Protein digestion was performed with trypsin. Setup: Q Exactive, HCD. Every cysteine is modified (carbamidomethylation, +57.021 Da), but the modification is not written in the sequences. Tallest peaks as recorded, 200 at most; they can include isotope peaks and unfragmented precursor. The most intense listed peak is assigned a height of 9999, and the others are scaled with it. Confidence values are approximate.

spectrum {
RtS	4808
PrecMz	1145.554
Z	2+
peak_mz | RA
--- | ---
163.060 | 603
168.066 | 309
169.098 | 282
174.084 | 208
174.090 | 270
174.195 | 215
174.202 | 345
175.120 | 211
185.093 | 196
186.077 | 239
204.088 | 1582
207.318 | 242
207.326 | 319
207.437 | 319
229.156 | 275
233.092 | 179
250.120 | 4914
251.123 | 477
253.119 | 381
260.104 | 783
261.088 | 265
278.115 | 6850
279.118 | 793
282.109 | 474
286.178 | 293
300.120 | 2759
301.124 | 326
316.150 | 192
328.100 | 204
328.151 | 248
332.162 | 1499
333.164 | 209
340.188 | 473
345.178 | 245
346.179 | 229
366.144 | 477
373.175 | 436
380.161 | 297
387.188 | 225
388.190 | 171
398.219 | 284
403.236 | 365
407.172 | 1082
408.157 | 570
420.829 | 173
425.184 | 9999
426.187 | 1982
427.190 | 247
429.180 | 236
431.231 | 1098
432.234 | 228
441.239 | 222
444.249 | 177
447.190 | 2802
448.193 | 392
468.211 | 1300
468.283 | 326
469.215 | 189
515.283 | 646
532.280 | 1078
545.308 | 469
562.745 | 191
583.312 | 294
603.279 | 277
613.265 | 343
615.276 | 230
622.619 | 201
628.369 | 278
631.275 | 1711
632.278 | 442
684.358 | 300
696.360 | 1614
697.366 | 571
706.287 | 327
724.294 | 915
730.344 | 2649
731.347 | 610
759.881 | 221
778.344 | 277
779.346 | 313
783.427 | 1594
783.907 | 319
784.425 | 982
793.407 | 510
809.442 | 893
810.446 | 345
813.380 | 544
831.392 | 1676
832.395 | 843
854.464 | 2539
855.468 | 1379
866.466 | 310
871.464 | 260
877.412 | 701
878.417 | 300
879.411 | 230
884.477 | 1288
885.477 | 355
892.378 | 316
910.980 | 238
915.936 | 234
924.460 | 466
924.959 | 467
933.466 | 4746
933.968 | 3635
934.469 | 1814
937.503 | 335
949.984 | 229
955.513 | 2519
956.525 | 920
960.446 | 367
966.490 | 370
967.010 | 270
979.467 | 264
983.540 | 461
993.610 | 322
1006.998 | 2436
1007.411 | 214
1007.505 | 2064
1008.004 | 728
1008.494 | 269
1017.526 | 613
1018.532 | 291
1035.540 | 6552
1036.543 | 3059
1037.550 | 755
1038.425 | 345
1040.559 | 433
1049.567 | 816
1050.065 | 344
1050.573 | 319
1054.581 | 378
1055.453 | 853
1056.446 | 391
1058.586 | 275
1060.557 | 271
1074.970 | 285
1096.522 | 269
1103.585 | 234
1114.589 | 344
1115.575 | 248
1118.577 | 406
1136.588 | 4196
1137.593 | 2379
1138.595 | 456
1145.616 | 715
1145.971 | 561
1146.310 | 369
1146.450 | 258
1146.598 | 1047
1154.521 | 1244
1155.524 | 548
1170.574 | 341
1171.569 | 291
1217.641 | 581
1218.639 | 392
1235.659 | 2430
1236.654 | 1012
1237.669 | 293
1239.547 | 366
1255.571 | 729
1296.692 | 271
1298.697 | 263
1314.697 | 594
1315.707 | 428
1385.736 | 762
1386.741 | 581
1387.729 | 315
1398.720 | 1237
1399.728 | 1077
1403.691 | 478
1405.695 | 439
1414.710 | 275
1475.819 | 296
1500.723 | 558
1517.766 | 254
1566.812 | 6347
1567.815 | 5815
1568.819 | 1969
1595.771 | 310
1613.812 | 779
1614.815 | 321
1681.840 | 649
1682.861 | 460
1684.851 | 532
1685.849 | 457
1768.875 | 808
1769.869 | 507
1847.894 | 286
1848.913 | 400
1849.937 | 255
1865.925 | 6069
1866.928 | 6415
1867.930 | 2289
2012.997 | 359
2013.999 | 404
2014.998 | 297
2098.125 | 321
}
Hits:
1) NYFPSDPAYVTPEIKDSLAY 0.99
Modifications: none
Molecular formula: C107H152N22O34
Theoretical neutral mass: 2289.0841 Da
Share of listed intensity explained: 70%
Bonds covered: 12 of 19
Neutral mass: 2289.093 Da
Specificity: one end was not made by the enzyme
Order not fixed by the main ion series: N1-Y2, P7-A8, P12-E13, K15-L18, A19-Y20
What each peak is:
253.119 → y2
696.360 → y6
809.442 → y7
1035.540 → y9
1136.588 → y10
1235.659 → y11
1398.720 → y12
1566.812 → y14
783.907 → y14^2+
1681.840 → y15
1768.875 → y16
1865.925 → y17
933.466 → y17^2+
2012.997 → y18
1006.998 → y18^2+
278.115 → b2
425.184 → b3
724.294 → b6
1055.453 → b9
1154.521 → b10
1255.571 → b11
1017.526 → y9-H2O
1118.577 → y10-H2O
1217.641 → y11-H2O
1848.913 → y17-NH3
924.460 → y17-H2O^2+
260.104 → b2-H2O
261.088 → b2-NH3
407.172 → b3-H2O
408.157 → b3-NH3
706.287 → b6-H2O
1038.425 → b9-NH3
250.120 → a2
169.098 → PA internal
185.093 → PS internal
282.109 → PSD-H2O internal
300.120 → PSD internal
316.150 → DSL internal
328.151 → TPE internal
332.162 → FPS internal
340.188 → PEI internal
387.188 → DSLA internal
431.231 → PAYV internal
441.239 → TPEI internal
444.249 → IKDS internal
447.190 → FPSD internal
468.211 → PSDPA internal
468.283 → PEIK internal
532.280 → PAYVT internal
583.312 → PEIKD internal
631.275 → PSDPAY internal
251.123 → a2 iso1
279.118 → b2 iso1
301.124 → PSD internal iso1
333.164 → FPS internal iso1
426.187 → b3 iso1
427.190 → b3 iso2
432.234 → PAYV internal iso1
448.193 → FPSD internal iso1
469.215 → PSDPA internal iso1
632.278 → PSDPAY internal iso1
697.366 → y6 iso1
810.446 → y7 iso1
924.959 → y17-H2O^2+ iso1
933.968 → y17^2+ iso1
934.469 → y17^2+ iso2
1007.505 → y18^2+ iso1
1008.004 → y18^2+ iso2
1018.532 → y9-H2O iso1
1036.543 → y9 iso1
1037.550 → y9 iso2
1137.593 → y10 iso1
1138.595 → y10 iso2
1155.524 → b10 iso1
1218.639 → y11-H2O iso1
1236.654 → y11 iso1
1399.728 → y12 iso1
1567.815 → y14 iso1
1568.819 → y14 iso2
1769.869 → y16 iso1
1866.928 → y17 iso1
1867.930 → y17 iso2
2013.999 → y18 iso1
2014.998 → y18 iso2